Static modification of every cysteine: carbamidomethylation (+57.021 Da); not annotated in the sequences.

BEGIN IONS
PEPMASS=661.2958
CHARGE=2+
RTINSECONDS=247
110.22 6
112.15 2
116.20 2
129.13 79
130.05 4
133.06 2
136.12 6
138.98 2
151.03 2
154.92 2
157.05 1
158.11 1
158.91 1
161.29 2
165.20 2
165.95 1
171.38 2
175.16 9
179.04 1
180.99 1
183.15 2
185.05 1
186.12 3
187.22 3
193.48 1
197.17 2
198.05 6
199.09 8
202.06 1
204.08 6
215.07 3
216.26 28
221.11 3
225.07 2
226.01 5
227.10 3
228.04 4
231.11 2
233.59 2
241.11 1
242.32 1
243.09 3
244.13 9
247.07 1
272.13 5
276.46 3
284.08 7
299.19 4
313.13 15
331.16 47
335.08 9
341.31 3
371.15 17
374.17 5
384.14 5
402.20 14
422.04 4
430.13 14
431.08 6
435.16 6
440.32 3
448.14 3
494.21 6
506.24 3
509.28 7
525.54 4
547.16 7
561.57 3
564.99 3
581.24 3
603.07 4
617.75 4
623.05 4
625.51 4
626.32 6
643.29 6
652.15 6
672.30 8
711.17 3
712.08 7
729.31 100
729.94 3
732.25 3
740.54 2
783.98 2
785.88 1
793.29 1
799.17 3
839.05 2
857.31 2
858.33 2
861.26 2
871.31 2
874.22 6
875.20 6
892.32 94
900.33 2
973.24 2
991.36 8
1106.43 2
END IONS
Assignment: SKDVYGYSSCR [99%]
Precursor mass error: +0.1 ppm
Explained intensity: 52%
Backbone bonds with an ion: 9 of 10
Precursor neutral mass: 1320.577 Da
Order taken from the database: S1-K2
Peak identities: 136.12 is imm(Y); 175.16 is y(1); 198.05 is b(2)-18; 199.09 is b(2)-17; 216.26 is b(2); 313.13 is b(3)-18; 331.16 is b(3); 335.08 is y(2); 402.20 is a(4); 422.04 is y(3); 430.13 is b(4); 431.08 is b(4) iso1; 509.28 is y(4); 672.30 is y(5); 729.31 is y(6); 892.32 is y(7); 991.36 is y(8)

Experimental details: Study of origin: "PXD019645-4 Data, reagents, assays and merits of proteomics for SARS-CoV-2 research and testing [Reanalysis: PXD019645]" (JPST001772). Spectral libraries for DIA and PRM assays of viral proteins were also generated. Digested with trypsin. Mass spectrometer: Orbitrap Fusion Lumos. Fragments were measured at unit resolution, so match them within 0.5 m/z.